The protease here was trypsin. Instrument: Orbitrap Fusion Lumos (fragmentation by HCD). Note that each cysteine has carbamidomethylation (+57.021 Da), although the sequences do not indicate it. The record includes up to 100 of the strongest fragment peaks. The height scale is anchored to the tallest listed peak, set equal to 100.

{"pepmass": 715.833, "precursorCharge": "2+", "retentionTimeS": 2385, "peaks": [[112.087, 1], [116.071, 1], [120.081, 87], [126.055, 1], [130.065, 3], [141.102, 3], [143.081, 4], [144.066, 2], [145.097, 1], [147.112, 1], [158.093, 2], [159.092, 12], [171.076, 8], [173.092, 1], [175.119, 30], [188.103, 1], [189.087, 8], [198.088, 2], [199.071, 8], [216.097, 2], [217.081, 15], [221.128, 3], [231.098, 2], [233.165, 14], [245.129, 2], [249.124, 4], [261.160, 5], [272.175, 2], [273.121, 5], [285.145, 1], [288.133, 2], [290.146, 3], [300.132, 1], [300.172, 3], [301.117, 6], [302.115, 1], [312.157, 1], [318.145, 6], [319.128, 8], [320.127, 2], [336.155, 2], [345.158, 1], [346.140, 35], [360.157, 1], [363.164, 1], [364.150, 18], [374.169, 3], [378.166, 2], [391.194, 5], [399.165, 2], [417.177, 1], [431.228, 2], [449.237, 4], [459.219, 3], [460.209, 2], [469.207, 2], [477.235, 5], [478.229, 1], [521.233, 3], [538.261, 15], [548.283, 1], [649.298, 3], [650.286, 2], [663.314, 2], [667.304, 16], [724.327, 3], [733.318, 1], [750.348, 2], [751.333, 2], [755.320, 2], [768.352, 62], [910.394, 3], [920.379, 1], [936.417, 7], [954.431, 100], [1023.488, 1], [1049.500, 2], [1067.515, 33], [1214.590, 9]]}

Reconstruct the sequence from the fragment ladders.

From precursor m/z 715.833 and charge 2+, the neutral mass comes to 1429.651 Da.

y ladder (C-terminus first), start = water + proton (19.018):
y1 175.119: +156.101 = R
y2 290.146: +115.027 = D
y3 391.194: +101.048 = T
y4 538.261: +147.067 = F
y5 667.304: +129.043 = E
y6 768.352: +101.048 = T
y7 954.431: +186.079 = W
y8 1067.515: +113.084 = L/I
y9 1214.590: +147.075 = F
From the last y ion to the intact peptide (MH+): 216.07 = tentatively D + T, or E + S, order unknown

With a proton (1.007) as the starting point, the b ladder from the N-terminus reads:
b2 217.081: +216.074 = tentatively D + T, or E + S, order unknown
b3 364.150: +147.069 = F
b4 477.235: +113.085 = L/I
b5 663.314: +186.079 = W

So far the sequence reads (216.074 Da)FLWTEFTDR, with masses in place of the unread parts. Read L as L or I.

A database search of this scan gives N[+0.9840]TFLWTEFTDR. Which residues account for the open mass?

216.074: N[+0.9840]T, 216.075 by calculation
Calculated mass 1429.651 Da; observed 1429.651 Da.

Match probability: 99%
Interpreted peaks:
175.119,y1
290.146,y2
391.194,y3
538.261,y4
667.304,y5
768.352,y6
954.431,y7
1067.515,y8
1214.590,y9
217.081,b2
364.150,b3
477.235,b4
663.314,b5
158.093,y1-17
273.121,y2-17
374.169,y3-17
521.233,y4-17
649.298,y5-18
750.348,y6-18
751.333,y6-17
936.417,y7-18
469.207,y7-17^2
1049.500,y8-18
199.071,b2-18
346.140,b3-18
459.219,b4-18
460.209,b4-17
189.087,a2
336.155,a3
449.237,a4
221.128,internal TF-28
231.098,internal TE
233.165,internal FL-28
249.124,internal TF
261.160,internal FL
272.175,internal LW-28
288.133,internal WT
300.172,internal LW
360.157,internal TEF-18
378.166,internal TEF
399.165,internal WTE-18
417.177,internal WTE
548.283,internal TFLW
112.087,imm. R-17
120.081,imm. F
159.092,imm. W